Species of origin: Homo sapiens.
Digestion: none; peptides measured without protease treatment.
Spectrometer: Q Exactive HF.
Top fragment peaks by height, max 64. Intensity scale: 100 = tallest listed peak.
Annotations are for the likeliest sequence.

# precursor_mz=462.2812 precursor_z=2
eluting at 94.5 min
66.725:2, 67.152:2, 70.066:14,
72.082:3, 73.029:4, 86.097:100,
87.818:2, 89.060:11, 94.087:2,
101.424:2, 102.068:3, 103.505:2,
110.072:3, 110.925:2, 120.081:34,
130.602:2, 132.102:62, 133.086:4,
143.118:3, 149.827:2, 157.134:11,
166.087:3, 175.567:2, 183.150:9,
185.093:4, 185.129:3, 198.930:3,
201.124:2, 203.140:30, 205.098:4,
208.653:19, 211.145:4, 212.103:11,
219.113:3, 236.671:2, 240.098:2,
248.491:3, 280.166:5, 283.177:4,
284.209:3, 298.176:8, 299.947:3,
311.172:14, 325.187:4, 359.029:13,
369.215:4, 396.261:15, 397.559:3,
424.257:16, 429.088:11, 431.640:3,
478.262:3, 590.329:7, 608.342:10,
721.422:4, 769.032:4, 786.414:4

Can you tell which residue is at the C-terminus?
Leucine or isoleucine, L/I.

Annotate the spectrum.
86.10 [immonium L/I], 132.10 [y1], 203.14 [y2], 424.26 [b4], 396.26 [a4], 311.17 [internal PNV], 70.07 [immonium P], 212.10 [internal PN], 608.34 [b6], 183.15 [a2], 298.18 [internal PSI], 590.33 [b6-H2O], 280.17 [internal PSI-H2O], 325.19 [b3], 369.22 [internal PSIA], 211.15 [b2], 721.42 [b7], 185.09 [internal PS], 72.08 [immonium V], 185.13 [y2-H2O], 201.12 [internal SI]

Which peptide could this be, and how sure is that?
1) LPNVPSIAL: 0.99

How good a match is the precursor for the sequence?
Referenced to the computed m/z of 462.2817, the error is -1.0 ppm.